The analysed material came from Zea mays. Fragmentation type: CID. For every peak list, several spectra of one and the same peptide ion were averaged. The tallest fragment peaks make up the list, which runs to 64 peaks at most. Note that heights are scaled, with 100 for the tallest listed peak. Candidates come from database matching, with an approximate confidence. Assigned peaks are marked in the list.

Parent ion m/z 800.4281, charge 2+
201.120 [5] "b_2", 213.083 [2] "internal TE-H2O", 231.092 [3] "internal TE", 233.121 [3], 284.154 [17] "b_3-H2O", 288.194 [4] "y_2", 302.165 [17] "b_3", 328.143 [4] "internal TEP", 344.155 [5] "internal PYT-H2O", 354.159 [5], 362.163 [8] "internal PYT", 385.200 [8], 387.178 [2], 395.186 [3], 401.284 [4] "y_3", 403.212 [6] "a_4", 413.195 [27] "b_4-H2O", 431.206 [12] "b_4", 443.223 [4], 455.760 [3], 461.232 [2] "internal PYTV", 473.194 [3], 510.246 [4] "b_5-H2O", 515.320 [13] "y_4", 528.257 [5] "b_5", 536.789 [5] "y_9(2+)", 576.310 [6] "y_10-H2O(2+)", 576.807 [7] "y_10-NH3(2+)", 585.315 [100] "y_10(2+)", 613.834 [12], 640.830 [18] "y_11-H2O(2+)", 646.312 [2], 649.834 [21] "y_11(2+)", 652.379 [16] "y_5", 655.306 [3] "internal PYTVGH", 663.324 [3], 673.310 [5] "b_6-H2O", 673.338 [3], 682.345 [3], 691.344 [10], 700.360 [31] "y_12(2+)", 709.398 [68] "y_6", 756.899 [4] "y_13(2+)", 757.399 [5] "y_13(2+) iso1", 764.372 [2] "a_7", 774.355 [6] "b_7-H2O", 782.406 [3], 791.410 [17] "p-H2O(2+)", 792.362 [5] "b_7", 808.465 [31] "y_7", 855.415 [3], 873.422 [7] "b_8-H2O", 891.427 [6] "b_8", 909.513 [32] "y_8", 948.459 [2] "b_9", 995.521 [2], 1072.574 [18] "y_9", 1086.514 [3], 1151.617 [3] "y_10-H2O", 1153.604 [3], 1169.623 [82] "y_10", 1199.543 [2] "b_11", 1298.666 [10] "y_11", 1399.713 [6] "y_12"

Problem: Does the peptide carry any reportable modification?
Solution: The answer is no.

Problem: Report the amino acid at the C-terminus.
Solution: Arginine (R)

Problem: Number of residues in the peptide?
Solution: 14 residues in total.

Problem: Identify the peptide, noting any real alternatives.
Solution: {"SLTEPYTVGHNLLR": "99%"}